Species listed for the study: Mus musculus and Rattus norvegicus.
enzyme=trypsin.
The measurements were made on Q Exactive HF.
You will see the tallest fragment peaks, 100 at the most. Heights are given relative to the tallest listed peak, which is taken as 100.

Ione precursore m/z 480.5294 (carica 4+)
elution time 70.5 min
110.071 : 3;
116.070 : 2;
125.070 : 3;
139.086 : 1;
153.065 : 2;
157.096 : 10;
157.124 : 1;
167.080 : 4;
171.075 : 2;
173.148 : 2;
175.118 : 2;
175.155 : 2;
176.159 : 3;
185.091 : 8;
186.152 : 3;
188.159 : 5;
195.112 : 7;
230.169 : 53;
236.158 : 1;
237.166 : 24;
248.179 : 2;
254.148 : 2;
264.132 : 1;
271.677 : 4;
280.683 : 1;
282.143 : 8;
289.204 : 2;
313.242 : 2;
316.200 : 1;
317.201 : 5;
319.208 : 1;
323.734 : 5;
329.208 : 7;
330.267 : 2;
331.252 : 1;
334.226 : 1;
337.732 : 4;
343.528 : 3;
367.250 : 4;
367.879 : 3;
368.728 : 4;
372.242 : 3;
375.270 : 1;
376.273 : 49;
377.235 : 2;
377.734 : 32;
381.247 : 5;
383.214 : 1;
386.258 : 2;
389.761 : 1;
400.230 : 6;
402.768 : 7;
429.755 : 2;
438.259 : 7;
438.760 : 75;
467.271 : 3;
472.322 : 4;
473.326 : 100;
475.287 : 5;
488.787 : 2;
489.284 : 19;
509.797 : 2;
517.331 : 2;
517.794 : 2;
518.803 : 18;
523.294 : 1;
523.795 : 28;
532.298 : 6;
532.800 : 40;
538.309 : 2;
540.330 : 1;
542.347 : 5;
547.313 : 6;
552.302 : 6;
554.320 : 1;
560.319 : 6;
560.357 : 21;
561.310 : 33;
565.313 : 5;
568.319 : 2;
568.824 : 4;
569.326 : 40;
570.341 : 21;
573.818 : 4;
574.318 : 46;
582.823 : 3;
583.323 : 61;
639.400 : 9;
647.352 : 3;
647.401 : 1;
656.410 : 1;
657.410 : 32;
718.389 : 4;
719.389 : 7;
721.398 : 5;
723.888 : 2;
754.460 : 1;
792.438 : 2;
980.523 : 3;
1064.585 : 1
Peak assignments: y1+ at 376.273 | y2+ at 473.326 | y2++ at 237.166 | y3+ at 560.357 | y3++ at 280.683 | y4+ at 657.410 | y4++ at 329.208 | y5+ at 754.460 | y5++ at 377.734 | b1+ at 317.201 | b2++ at 337.732 | b3++ at 381.247 | b4++ at 438.760 | b5++ at 489.284 | b6+ at 1064.585 | b6++ at 532.800 | b7++ at 583.323 | b10++ at 723.888 | y3-H2O+ at 542.347 | y3-H2O++ at 271.677 | y4-H2O+ at 639.400 | y5-H2O++ at 368.728 | b3-H2O++ at 372.242 | b4-H2O++ at 429.755 | b6-H2O++ at 523.795 | b7-H2O++ at 574.318 | a1+ at 289.204 | int PS-CO at 157.096 | int PS-H2O at 167.080 | int PS at 185.091 | int PP at 195.112 | int PPS-H2O at 264.132 | int PPS at 282.143 | int K[TMT6plex]SD at 560.319 | whole tag at 230.169
Ranked matches: {"[TMT6plex]-SK[TMT6plex]SDTSTPPSPK[TMT6plex]": "secure"}
Molecular formula: C75[13C]12H146N17[15N]3O27
Mass error: -4.9 ppm
Intensity explained: 71%
Protein: Calnexin (Canx, P35565)
Residues: 47-58
Taxon: Rattus norvegicus
Precursor neutral mass: 1918.088 Da
Order not fixed by the main ion series: none